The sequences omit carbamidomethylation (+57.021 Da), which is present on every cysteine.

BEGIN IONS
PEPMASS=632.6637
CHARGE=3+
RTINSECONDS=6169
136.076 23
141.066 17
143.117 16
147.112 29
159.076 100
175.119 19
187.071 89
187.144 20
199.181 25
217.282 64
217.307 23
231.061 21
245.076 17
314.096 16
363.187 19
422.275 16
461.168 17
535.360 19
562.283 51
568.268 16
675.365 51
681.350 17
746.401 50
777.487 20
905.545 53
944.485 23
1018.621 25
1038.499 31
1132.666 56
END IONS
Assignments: 147.112 y1 +K | 422.275 y3 +FK | 535.360 y4 +L | 777.487 y6 +LE | 905.545 y7 +Q | 1018.621 y8 +I | 1132.666 y9 +N | 187.071 b2 +DA | 159.076 a2 | 231.061 int DD
Peptide call: DAVDDTFNIQLELFKK, probability 99%
Modifications: none | Elemental formula: C86H134N20O28 | Precursor mass error: +0.9 ppm | Share of listed intensity explained: 45% | Cleavages seen: 8 of 15 | Order not fixed by the main ion series: D1-A2, V3-F7, L11-E12, F14-K15

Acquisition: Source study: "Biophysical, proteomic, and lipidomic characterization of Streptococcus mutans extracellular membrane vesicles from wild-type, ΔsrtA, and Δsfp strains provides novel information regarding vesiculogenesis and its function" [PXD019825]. Species sampled: Streptococcus mutans serotype C. The sample: material: cytoplasmic membrane; medium: Terleckyj defined medium; genotype: srtA deletion. Digestion protease: trypsin. The instrument in this experiment was Q Exactive HF.